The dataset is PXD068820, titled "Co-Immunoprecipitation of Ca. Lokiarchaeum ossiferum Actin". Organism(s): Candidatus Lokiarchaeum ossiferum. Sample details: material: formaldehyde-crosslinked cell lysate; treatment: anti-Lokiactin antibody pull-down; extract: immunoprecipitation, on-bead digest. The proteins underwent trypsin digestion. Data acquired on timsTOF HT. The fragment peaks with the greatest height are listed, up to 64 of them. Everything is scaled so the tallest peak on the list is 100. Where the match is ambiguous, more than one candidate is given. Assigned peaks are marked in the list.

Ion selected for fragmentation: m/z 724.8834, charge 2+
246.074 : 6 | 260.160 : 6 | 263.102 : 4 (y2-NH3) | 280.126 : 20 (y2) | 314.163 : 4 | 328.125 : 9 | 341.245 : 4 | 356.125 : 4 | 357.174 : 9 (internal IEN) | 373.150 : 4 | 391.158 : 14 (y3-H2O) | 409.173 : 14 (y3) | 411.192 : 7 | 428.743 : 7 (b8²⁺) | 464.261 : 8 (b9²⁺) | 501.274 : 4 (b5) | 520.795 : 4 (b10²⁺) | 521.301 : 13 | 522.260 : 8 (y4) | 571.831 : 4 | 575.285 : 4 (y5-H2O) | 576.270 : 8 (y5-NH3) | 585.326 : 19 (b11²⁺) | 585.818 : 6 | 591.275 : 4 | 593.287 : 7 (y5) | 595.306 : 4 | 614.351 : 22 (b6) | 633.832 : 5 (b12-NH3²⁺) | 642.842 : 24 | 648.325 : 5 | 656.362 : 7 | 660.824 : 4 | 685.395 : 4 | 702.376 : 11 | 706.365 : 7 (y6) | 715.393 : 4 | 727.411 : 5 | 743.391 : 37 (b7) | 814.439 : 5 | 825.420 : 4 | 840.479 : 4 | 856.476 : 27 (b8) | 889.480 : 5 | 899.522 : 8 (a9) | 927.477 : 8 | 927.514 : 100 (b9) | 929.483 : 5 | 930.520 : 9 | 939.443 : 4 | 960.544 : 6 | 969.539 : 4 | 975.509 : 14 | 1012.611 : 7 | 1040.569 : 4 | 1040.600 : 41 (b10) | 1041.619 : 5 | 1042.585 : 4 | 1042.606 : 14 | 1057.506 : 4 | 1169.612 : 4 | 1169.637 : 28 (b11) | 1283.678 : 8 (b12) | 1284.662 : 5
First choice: ISKGDIELAIENF (0.99)
PTMs: none | Formula: C65H105N15O22 | Precursor error: -2.5 ppm | Intensity explained: 62% | Cleavages seen: 8 of 12 | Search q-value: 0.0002 | Measured neutral mass: 1447.752 Da